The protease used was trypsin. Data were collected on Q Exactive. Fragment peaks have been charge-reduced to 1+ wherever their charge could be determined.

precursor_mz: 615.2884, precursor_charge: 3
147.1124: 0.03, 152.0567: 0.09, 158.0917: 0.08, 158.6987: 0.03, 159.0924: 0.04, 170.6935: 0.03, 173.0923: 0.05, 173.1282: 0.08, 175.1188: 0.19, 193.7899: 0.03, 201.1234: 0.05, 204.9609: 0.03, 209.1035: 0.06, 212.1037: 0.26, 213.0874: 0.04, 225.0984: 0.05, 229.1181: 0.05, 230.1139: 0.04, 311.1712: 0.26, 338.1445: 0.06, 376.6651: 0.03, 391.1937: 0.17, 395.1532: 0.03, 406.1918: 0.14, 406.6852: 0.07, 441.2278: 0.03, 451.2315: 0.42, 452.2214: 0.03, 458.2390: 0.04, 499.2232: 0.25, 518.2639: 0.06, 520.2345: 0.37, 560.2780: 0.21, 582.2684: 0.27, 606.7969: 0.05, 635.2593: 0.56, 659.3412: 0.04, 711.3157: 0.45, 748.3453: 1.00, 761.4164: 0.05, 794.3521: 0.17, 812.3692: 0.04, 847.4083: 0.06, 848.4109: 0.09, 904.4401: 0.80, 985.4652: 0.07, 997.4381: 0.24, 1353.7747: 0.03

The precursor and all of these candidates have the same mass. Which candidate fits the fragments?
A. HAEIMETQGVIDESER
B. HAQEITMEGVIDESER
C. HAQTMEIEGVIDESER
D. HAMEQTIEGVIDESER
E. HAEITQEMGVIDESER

HAEIMETQGVIDESER, option A. How many b and y ions does each candidate match? 16 for A, 11 for B, 11 for C, 11 for D and 12 for E.

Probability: 99%
Labelled peaks: {"158.0917": "y1-NH3", "175.1188": "y1", "201.1234": "internal ID-CO", "209.1035": "b2", "212.1037": "internal TQ-H2O", "229.1181": "internal ID", "230.1139": "internal TQ", "338.1445": "b3", "391.1937": "y3", "406.6852": "b7++", "451.2315": "b4", "499.2232": "b9++", "520.2345": "y4", "582.2684": "b5", "635.2593": "y5", "711.3157": "b6", "748.3453": "y6", "794.3521": "b7-H2O", "812.3692": "b7", "847.4083": "y7", "904.4401": "y8", "997.4381": "b9"}